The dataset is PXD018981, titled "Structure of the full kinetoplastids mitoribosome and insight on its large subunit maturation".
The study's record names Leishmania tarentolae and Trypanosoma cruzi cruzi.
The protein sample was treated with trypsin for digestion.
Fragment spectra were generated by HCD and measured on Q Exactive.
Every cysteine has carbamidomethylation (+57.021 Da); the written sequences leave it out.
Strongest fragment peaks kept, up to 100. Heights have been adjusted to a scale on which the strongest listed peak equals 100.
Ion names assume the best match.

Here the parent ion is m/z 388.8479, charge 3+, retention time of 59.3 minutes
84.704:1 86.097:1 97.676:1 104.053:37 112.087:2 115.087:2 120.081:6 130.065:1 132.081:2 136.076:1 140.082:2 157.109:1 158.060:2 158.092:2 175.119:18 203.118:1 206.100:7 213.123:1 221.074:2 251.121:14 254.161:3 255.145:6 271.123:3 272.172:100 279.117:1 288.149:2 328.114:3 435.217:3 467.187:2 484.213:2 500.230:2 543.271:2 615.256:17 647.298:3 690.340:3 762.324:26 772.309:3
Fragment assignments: 175.119 is y1; 272.172 is y2; 279.117 is b2; 157.109 is y1-H2O; 158.092 is y1-NH3; 254.161 is y2-H2O; 255.145 is y2-NH3; 484.213 is y4-H2O; 251.121 is a2; 288.149 is int. MR; 328.114 is int. PDD; 435.217 is int. FMR; 500.230 is int. MRPD; 104.053 is immonium M; 112.087 is immonium R-NH3; 120.081 is immonium F
Sequence: MFMRPDDPR
Match confidence: fairly confident
Theoretical neutral mass: 1163.5216 Da | Mass error: +0.2 ppm | Bonds covered: 3 of 8 | Source protein: Kinteoplast poly(A) polymerase complex 1 subunit (LtaPh_3228700, A0A640KPE5) | Precursor neutral mass: 1163.522 Da | Stretches of unproven order: M1-F2, M3-D7